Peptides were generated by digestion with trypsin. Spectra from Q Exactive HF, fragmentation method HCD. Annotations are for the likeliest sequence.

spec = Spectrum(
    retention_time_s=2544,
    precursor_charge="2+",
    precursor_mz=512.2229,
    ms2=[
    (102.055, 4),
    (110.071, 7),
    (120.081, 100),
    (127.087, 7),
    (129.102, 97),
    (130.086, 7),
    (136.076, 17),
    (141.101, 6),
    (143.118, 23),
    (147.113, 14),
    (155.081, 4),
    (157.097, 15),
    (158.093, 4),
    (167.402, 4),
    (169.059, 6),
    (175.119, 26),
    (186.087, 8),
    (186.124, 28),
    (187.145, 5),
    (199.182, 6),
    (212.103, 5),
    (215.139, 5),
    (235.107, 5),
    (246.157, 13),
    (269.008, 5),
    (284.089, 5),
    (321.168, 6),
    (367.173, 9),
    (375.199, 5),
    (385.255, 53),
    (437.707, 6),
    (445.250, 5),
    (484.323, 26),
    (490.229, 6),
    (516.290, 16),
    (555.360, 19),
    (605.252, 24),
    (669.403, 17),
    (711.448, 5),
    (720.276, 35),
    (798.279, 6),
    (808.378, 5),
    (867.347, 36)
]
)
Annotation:
mz,ion
102.06,E immonium
120.08,F immonium
129.10,a(2)
157.10,b(2)
158.09,y(1)-NH3
175.12,y(1)
246.16,y(2)
375.20,y(3)
490.23,y(4)
605.25,y(5)
720.28,y(6)
867.35,y(7)
Proposed peptide: GVFDDDEAR (prob. 0.99)
Elemental formula: C42H62N12O18
Precursor mass error: +0.7 ppm
Cleavage: one end was not made by the enzyme
Order not shown by the fragments: G1-V2